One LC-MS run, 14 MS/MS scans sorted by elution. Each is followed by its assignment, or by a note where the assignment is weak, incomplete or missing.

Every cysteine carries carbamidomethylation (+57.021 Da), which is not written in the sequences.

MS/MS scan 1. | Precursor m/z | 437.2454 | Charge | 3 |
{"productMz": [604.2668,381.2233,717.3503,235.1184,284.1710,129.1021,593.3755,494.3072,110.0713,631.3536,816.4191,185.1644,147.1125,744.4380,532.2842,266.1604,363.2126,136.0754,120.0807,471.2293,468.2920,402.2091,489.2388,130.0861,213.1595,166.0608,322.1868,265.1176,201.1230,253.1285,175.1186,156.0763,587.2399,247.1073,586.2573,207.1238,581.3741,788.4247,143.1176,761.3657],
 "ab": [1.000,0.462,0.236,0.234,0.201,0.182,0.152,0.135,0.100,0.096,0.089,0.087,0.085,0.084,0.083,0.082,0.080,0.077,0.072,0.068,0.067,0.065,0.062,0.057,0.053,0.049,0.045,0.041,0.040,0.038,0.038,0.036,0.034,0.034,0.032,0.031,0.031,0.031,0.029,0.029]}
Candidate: RSGTSDIVLPHK, probability 99%
Termini: one end was not made by the enzyme
Annotation:
* 147.1125 = y1
* 284.1710 = y2
* 381.2233 = y3
* 494.3072 = y4
* 593.3755 = y5
* 402.2091 = b4
* 489.2388 = b5
* 604.2668 = b6
* 717.3503 = b7
* 816.4191 = b8
* 129.1021 = y1-H2O
* 130.0861 = y1-NH3
* 266.1604 = y2-H2O
* 363.2126 = y3-H2O
* 471.2293 = b5-H2O
* 586.2573 = b6-H2O
* 587.2399 = b6-NH3
* 788.4247 = a8
* 185.1644 = int IV-CO
* 207.1238 = int PH-CO
* 213.1595 = int IV
* 235.1184 = int PH
* 110.0713 = Imm-H

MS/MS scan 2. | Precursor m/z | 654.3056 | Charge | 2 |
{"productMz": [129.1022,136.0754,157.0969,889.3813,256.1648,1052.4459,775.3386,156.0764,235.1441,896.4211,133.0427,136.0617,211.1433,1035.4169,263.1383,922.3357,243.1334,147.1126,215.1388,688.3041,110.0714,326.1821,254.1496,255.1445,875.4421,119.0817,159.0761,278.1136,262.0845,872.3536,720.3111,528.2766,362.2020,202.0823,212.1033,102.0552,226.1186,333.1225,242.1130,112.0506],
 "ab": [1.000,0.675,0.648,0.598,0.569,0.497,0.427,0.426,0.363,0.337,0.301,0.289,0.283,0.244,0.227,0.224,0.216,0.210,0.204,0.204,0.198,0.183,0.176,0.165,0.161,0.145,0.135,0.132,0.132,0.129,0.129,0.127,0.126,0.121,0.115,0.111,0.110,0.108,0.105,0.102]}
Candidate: GVVYNSCTTAVH, probability 99%
Termini: one end was not made by the enzyme
Annotation:
* 156.0764 = y1
* 255.1445 = y2
* 326.1821 = y3
* 528.2766 = y5
* 688.3041 = y6
* 775.3386 = y7
* 889.3813 = y8
* 1052.4459 = y9
* 157.0969 = b2
* 256.1648 = b3
* 872.3536 = y8-NH3
* 1035.4169 = y9-NH3
* 129.1022 = a2
* 202.0823 = int NS
* 235.1441 = int VY-CO
* 262.0845 = int CT
* 263.1383 = int VY
* 278.1136 = int YN
* 110.0714 = Imm-H
* 133.0427 = Imm-C(cam)
* 136.0754 = Imm-Y

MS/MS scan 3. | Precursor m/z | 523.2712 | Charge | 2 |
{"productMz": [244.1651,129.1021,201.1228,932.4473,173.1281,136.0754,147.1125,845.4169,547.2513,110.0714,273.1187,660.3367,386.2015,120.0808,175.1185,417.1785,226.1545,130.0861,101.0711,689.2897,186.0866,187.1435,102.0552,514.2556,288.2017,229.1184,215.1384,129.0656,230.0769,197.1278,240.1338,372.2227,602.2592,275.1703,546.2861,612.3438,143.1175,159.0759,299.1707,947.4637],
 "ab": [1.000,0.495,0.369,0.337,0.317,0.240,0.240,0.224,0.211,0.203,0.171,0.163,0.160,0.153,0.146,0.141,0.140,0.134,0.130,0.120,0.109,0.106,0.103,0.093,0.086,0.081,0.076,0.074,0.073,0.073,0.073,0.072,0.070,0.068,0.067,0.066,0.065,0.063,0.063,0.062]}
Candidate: ISGQLGMDPK, probability 99%
Termini: one end was not made by the enzyme
Annotation:
* 147.1125 = y1
* 244.1651 = y2
* 547.2513 = y5
* 660.3367 = y6
* 845.4169 = y8
* 932.4473 = y9
* 201.1228 = b2
* 386.2015 = b4
* 129.1021 = y1-H2O
* 130.0861 = y1-NH3
* 226.1545 = y2-H2O
* 240.1338 = b3-H2O
* 173.1281 = a2
* 186.0866 = int GQ
* 273.1187 = int SGQ
* 299.1707 = int GQL
* 417.1785 = int LGMD
* 101.0711 = Imm-Q

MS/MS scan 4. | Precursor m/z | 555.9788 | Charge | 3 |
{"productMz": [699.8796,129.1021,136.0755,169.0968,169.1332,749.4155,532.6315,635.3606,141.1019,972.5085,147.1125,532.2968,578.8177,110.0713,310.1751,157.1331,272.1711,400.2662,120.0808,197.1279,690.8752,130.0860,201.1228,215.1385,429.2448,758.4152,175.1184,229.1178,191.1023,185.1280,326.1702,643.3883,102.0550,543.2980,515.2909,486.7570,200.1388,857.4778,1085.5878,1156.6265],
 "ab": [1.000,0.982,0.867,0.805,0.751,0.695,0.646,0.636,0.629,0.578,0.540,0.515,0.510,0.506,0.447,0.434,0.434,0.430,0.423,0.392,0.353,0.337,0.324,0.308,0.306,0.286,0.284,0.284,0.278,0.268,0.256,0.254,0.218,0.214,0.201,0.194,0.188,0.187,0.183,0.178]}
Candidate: APVELAIDVDKDKPR, probability 99%
Termini: one end was not made by the enzyme
Annotation:
* 175.1184 = y1
* 272.1711 = y2
* 400.2662 = y3
* 515.2909 = y4
* 643.3883 = y5
* 758.4152 = y6
* 857.4778 = y7
* 429.2448 = y7++
* 972.5085 = y8
* 486.7570 = y8++
* 1085.5878 = y9
* 543.2980 = y9++
* 1156.6265 = y10
* 578.8177 = y10++
* 635.3606 = y11++
* 699.8796 = y12++
* 749.4155 = y13++
* 532.2968 = y14+++
* 169.0968 = b2
* 690.8752 = y12-H2O++
* 141.1019 = a2
* 157.1331 = int LA-CO
* 169.1332 = int PV-CO
* 185.1280 = int LA
* 197.1279 = int PV
* 201.1228 = int VE-CO
* 229.1178 = int VE
* 326.1702 = int PVE
* 102.0550 = Imm-E
* 532.6315 = y14+++ isotope

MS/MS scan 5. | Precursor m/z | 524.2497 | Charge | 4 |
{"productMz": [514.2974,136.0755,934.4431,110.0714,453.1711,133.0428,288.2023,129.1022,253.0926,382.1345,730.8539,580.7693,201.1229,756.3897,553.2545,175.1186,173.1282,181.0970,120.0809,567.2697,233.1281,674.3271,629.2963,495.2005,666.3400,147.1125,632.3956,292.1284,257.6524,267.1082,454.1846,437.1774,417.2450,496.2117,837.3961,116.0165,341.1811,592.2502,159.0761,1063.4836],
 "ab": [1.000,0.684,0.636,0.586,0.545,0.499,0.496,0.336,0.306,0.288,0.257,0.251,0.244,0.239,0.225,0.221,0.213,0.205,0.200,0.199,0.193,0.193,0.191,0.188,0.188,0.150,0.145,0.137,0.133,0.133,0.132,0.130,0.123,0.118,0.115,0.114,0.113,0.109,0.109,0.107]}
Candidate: VGVCHIPMHEPYCPELR, probability 99%
Termini: one end was not made by the enzyme
Annotation:
* 175.1186 = y1
* 288.2023 = y2
* 417.2450 = y3
* 514.2974 = y4
* 257.6524 = y4++
* 674.3271 = y5
* 837.3961 = y6
* 934.4431 = y7
* 1063.4836 = y8
* 553.2545 = b5
* 666.3400 = b6
* 580.7693 = b10++
* 629.2963 = b11++
* 129.1022 = a2
* 267.1082 = int HE
* 454.1846 = int GVCH
* 495.2005 = int PMHE
* 592.2502 = int PMHEP
* 110.0714 = Imm-H
* 133.0428 = Imm-C(cam)
* 136.0755 = Imm-Y

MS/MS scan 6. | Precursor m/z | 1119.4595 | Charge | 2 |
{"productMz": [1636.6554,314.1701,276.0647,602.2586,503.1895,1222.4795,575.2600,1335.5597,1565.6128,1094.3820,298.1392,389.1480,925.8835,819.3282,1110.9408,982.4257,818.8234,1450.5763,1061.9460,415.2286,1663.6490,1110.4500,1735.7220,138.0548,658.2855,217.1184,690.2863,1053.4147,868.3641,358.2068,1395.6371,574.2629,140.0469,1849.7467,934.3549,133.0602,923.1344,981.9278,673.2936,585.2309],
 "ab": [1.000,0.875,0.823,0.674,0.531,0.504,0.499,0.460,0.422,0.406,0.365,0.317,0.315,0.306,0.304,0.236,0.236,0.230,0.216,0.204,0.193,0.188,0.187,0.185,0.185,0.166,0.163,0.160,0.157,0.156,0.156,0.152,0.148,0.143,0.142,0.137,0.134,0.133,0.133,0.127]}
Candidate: DCINVADN(deam)IKCDEDCGPNK, probability 99%
Annotation:
* 358.2068 = y3
* 415.2286 = y4
* 575.2600 = y5
* 690.2863 = y6
* 819.3282 = y7
* 934.3549 = y8
* 1094.3820 = y9
* 1222.4795 = y10
* 1335.5597 = y11
* 1450.5763 = y12
* 1565.6128 = y13
* 1636.6554 = y14
* 818.8234 = y14++
* 1735.7220 = y15
* 868.3641 = y15++
* 1849.7467 = y16
* 981.9278 = y17++
* 1061.9460 = y18++
* 276.0647 = b2
* 389.1480 = b3
* 503.1895 = b4
* 602.2586 = b5
* 673.2936 = b6
* 1663.6490 = b14
* 585.2309 = b5-NH3
* 574.2629 = a5
* 1110.4500 = p-H2O++
* 1110.9408 = p-NH3++
* 982.4257 = y17++ isotope

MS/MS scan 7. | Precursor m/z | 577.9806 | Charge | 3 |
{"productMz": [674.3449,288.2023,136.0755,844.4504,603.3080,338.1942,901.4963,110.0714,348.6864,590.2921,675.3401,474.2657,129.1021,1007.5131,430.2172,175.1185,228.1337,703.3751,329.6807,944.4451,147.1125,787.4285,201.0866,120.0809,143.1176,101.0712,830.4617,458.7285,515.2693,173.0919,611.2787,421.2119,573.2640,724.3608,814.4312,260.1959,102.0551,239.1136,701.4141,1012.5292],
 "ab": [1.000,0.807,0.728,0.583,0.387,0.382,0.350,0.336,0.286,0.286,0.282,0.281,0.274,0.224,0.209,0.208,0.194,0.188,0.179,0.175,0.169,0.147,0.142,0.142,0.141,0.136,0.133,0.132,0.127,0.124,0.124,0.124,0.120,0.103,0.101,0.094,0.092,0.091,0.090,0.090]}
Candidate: FGKD(me)QLQAENDVLLK, probability 75% / FGK(me)DQLQAENDVLLK, probability 15%
The peaks do not settle the modification site.
Annotation (best match):
* 147.1125 = y1
* 260.1959 = y2
* 701.4141 = y6
* 830.4617 = y7
* 901.4963 = y8
* 590.2921 = b5
* 703.3751 = b6
* 129.1021 = y1-H2O
* 1012.5292 = y9-NH3
* 573.2640 = b5-NH3
* 101.0712 = Imm-Q
* 102.0551 = Imm-E
* 120.0809 = Imm-F

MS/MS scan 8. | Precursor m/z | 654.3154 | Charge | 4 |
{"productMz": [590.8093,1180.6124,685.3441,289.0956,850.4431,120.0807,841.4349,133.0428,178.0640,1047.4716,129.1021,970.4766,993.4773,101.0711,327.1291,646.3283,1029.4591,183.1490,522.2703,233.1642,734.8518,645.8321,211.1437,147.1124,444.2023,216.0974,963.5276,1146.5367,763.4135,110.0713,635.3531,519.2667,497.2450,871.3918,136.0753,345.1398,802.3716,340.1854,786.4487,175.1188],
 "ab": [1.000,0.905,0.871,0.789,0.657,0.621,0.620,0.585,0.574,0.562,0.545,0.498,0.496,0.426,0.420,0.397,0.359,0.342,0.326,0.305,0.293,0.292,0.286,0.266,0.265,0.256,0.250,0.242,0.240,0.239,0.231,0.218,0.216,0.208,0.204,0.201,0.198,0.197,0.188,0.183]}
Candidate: FITHSESSTGVCQPLEGVGALCHK, probability 90%
Termini: one end was not made by the enzyme
Annotation:
* 147.1124 = y1
* 444.2023 = y3
* 685.3441 = y6
* 841.4349 = y8
* 970.4766 = y9
* 1180.6124 = y11
* 590.8093 = y11++
* 734.8518 = y13++
* 802.3716 = b7
* 1047.4716 = b10
* 1146.5367 = b11
* 129.1021 = y1-H2O
* 645.8321 = y12-H2O++
* 646.3283 = y12-NH3++
* 871.3918 = b8-H2O
* 1029.4591 = b10-H2O
* 233.1642 = a2
* 183.1490 = int PL-CO
* 211.1437 = int PL
* 289.0956 = int CQ
* 340.1854 = int PLE
* 101.0711 = Imm-Q
* 110.0713 = Imm-H
* 120.0807 = Imm-F
* 133.0428 = Imm-C(cam)

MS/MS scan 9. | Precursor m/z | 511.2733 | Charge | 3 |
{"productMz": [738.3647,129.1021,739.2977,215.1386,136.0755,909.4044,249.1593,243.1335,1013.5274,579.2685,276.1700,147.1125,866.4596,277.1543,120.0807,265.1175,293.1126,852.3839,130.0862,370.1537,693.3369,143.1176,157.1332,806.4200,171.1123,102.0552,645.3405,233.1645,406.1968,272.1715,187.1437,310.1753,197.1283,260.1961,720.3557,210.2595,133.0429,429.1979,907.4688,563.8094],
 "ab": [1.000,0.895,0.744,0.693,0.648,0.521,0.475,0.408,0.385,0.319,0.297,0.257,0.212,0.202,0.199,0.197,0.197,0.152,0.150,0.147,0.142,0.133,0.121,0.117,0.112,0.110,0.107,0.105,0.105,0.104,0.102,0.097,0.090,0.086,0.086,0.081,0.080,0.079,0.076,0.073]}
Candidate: no reliable match

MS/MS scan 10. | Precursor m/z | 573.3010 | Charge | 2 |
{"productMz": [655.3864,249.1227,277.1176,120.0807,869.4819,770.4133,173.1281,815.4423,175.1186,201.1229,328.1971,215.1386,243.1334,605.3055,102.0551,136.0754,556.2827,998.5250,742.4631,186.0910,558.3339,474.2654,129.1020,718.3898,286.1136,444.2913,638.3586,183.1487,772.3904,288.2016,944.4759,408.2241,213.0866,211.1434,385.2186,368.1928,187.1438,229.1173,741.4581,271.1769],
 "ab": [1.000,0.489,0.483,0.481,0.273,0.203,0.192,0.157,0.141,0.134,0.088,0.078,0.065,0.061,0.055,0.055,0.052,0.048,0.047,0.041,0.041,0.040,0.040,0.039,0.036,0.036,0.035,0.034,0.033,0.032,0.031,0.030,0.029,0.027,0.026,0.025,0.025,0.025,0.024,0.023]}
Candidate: FEVDPNGVLR, probability 99%
Termini: one end was not made by the enzyme
Annotation:
* 175.1186 = y1
* 288.2016 = y2
* 444.2913 = y4
* 558.3339 = y5
* 655.3864 = y6
* 328.1971 = y6++
* 770.4133 = y7
* 869.4819 = y8
* 998.5250 = y9
* 277.1176 = b2
* 271.1769 = y2-NH3
* 638.3586 = y6-NH3
* 249.1227 = a2
* 201.1229 = int EV-CO
* 213.0866 = int DP
* 229.1173 = int EV
* 368.1928 = int PNGV
* 102.0551 = Imm-E
* 120.0807 = Imm-F

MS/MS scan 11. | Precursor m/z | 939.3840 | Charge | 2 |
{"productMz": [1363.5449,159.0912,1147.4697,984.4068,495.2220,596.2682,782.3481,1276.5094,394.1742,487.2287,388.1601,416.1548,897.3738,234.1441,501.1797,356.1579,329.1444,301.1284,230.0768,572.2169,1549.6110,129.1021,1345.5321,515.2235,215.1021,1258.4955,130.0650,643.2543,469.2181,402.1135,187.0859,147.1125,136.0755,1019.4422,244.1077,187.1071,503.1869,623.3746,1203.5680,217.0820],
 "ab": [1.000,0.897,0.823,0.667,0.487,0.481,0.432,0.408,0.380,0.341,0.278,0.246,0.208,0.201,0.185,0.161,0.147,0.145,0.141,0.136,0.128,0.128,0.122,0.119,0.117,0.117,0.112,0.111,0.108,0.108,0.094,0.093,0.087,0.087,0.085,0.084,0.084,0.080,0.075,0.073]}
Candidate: VDGGWSEYSDWTTCSK, probability 99%
Termini: one end was not made by the enzyme
Annotation:
* 147.1125 = y1
* 234.1441 = y2
* 394.1742 = y3
* 495.2220 = y4
* 596.2682 = y5
* 782.3481 = y6
* 897.3738 = y7
* 984.4068 = y8
* 1147.4697 = y9
* 1276.5094 = y10
* 1363.5449 = y11
* 1549.6110 = y12
* 215.1021 = b2
* 329.1444 = b4
* 515.2235 = b5
* 129.1021 = y1-H2O
* 1258.4955 = y10-H2O
* 1345.5321 = y11-H2O
* 187.1071 = a2
* 487.2287 = a5
* 217.0820 = int SE
* 230.0768 = int DGG
* 244.1077 = int GW
* 301.1284 = int GGW
* 388.1601 = int GGWS
* 416.1548 = int DGGW
* 136.0755 = Imm-Y
* 159.0912 = Imm-W

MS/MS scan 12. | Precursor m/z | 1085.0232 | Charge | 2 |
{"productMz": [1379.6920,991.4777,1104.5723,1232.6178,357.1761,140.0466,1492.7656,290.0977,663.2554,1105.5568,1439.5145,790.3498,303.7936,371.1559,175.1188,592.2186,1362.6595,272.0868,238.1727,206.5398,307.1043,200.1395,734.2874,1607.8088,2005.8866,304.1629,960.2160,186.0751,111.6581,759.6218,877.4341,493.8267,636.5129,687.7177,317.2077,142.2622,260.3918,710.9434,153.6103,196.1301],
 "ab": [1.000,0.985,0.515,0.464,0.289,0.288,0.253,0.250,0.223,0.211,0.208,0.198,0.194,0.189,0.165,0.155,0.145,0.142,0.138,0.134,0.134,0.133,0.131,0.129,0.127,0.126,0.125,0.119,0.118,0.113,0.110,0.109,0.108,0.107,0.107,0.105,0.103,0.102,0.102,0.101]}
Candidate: SDSVSSNIFQINSNTSALER, probability 90%
Termini: one end was not made by the enzyme
Annotation:
* 175.1188 = y1
* 304.1629 = y2
* 877.4341 = y8
* 991.4777 = y9
* 1104.5723 = y10
* 1232.6178 = y11
* 1379.6920 = y12
* 1492.7656 = y13
* 290.0977 = b3
* 790.3498 = b8
* 1362.6595 = y12-NH3
* 272.0868 = b3-H2O
* 371.1559 = b4-H2O

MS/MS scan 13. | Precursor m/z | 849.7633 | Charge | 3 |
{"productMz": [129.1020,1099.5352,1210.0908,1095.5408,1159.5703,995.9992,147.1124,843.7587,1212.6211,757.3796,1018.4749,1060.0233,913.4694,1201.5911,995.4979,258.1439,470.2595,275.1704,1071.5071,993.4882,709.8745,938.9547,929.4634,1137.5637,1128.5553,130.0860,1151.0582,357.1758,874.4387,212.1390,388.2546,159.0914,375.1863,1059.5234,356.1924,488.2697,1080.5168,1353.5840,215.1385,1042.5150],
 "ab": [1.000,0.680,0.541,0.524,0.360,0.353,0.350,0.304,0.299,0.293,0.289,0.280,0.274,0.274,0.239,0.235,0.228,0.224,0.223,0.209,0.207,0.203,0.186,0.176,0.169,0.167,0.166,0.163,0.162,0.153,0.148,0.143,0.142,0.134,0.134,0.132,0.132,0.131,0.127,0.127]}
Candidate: not identified

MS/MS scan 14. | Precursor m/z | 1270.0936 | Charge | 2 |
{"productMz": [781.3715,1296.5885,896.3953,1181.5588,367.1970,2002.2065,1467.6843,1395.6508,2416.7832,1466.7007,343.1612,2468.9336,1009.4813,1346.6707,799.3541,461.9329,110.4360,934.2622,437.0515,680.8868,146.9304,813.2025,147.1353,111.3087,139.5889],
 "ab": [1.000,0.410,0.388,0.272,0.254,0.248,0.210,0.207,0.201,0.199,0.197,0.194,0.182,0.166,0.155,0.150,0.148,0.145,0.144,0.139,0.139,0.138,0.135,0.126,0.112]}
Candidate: IDNLSSEWQAVDATIDPTSEGYK, probability 90%
Termini: one end was not made by the enzyme
Annotation:
* 367.1970 = y3
* 781.3715 = y7
* 896.3953 = y8
* 1009.4813 = y9
* 1181.5588 = y11
* 1296.5885 = y12
* 1395.6508 = y13
* 1466.7007 = y14
* 343.1612 = b3

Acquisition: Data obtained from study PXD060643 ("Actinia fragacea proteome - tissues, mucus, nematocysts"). Taxon: Actinia fragacea. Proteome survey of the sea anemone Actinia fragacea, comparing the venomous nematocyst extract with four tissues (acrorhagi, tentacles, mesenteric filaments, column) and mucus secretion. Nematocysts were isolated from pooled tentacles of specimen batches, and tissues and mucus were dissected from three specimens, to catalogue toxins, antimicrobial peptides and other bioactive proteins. Sample conditions: extract: SDT buffer protein extract, trypsin digest. Proteolytic enzyme: trypsin. The spectra were recorded on Q Exactive HF.